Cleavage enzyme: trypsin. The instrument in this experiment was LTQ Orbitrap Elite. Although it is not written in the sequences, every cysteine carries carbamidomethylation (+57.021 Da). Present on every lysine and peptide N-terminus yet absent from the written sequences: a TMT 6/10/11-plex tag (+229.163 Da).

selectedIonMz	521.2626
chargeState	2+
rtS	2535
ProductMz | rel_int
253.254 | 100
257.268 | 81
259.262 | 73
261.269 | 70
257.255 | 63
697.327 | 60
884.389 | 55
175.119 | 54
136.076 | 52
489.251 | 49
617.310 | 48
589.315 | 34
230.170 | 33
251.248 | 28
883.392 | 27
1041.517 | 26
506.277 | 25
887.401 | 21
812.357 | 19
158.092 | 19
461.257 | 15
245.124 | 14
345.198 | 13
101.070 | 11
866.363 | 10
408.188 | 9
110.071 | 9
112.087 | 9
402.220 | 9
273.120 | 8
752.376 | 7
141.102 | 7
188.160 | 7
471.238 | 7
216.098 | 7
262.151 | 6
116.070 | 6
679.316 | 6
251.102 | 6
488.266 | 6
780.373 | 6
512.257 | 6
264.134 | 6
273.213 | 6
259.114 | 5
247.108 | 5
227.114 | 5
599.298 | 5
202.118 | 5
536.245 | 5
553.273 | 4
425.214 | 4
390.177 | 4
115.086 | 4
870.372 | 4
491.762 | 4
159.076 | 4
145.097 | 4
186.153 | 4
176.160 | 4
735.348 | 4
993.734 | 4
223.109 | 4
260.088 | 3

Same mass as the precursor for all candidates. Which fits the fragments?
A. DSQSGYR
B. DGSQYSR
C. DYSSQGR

Selected: B, DGSQYSR. Ion matches (b and y): 3 for A, 10 for B and 3 for C.

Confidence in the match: confident
Peaks accounted for: immonium Q 101.07; immonium R-NH3 112.09; immonium Y 136.08; y_1-NH3 158.09; y_1 175.12; intact tag 230.17; y_2-NH3 245.12; y_2 262.15; int GSQ 273.12; b_1 345.20; b_2 402.22; y_3-NH3 408.19; y_3 425.21; a_3 461.26; b_3-H2O 471.24; b_3 489.25; parent-H2O^2 512.26; y_4-NH3 536.25; y_4 553.27; a_4 589.32; b_4-H2O 599.30; b_4 617.31; y_6-H2O 679.32; y_6 697.33; a_5 752.38; b_5 780.37; parent 1041.52